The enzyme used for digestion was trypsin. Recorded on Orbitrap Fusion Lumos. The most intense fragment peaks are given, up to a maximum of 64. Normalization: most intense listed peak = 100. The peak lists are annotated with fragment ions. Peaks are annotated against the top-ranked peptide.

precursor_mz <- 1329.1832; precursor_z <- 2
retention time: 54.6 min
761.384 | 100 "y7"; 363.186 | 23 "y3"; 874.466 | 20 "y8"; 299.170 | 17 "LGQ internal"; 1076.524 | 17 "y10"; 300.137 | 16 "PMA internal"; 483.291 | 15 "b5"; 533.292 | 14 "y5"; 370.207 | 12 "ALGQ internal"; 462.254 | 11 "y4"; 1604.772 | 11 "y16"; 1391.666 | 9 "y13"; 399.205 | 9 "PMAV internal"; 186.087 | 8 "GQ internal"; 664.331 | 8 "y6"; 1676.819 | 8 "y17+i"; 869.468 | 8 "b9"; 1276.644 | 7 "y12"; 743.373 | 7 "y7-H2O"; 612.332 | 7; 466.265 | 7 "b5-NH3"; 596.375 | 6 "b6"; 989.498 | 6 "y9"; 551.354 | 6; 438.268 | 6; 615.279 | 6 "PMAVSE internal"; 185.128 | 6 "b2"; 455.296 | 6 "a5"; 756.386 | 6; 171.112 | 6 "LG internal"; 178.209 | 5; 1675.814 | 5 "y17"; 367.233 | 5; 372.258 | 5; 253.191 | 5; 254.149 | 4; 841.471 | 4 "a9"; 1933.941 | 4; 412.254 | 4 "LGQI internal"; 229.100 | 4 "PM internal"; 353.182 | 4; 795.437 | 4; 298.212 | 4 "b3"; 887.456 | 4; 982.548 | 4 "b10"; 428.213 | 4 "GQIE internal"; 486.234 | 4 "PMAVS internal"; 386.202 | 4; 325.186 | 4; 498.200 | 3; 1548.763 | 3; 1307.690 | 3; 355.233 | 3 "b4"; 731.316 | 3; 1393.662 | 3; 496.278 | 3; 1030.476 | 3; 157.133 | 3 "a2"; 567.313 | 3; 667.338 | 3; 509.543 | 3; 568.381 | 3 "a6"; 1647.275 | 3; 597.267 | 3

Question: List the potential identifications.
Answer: IALGQIESGIAGGVDSISDIPMAVSEK
P(correct): 99%

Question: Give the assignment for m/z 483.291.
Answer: mz=483.291; ion=b5; description=the first 5 residues (IALGQ), charge 1+